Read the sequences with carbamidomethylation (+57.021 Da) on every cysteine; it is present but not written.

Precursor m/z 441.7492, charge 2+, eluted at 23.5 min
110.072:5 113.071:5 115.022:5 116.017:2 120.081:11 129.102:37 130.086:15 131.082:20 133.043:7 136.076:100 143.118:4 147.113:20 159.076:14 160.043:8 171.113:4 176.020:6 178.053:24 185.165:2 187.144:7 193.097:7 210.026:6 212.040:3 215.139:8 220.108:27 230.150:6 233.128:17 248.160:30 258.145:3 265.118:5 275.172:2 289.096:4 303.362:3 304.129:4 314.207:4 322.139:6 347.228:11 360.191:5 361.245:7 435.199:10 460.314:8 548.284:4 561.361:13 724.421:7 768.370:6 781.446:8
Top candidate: TGYTIVTK
Posterior probability: 0.99
Modified residues: none | Formula: C40H67N9O13 | Monoisotopic mass: 881.4858 Da | Error: -2.2 ppm | Backbone bonds with an ion: 7 of 7 | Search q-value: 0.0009 | Species: Macrostomum lignano | Measured neutral mass: 881.484 Da | Order taken from the database: none
Fragment annotation: y1-H2O 129.102, y1-NH3 130.086, a2 131.082, imm Y 136.076, y1 147.113, b2 159.076, internal-TI-CO 187.144, internal-TI 215.139, y2-H2O 230.150, y2 248.160, internal-YT 265.118, b3-H2O 304.129, internal-TIV 314.207, b3 322.139, y3 347.228, y4 460.314, y5 561.361, y6 724.421, y7 781.446

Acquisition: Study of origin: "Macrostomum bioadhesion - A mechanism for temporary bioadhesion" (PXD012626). organism=Macrostomum lignano. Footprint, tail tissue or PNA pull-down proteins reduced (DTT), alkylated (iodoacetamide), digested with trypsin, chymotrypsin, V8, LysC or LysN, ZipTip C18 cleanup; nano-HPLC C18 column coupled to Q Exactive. Experimental condition: strain: DV1; material: adhesive footprints. The sample was digested using trypsin. Instrument used: Q Exactive. Fragmentation used: HCD.